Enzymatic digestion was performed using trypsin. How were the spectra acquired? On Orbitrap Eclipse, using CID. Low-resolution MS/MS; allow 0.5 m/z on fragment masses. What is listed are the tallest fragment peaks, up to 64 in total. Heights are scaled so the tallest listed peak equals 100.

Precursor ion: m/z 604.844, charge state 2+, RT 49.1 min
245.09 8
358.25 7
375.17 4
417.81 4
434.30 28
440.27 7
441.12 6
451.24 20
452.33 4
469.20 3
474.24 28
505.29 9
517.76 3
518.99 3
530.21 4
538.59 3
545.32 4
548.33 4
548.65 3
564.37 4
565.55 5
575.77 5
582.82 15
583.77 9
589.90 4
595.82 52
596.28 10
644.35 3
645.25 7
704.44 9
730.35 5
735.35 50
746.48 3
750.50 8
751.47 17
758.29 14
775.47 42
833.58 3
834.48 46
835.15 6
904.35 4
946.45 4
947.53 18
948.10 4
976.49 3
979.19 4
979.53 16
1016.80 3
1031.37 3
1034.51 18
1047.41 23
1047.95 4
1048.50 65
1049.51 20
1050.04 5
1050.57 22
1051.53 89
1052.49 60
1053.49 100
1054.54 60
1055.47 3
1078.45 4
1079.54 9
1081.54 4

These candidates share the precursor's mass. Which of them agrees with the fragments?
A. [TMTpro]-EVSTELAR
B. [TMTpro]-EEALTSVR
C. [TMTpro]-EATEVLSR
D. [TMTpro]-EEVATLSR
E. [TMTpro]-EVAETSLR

C. For the b and y ions, the match counts are 4 for A, 4 for B, 10 for C, 6 for D and 5 for E.

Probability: 99%
Assigned peaks: 245.09 -> y2-NH3, 358.25 -> y3-NH3, 375.17 -> y3, 434.30 -> b1, 474.24 -> y4, 505.29 -> b2, 595.82 -> prec-H2O^2+, 704.44 -> y6, 735.35 -> b4, 775.47 -> y7, 834.48 -> b5, 947.53 -> b6, 1034.51 -> b7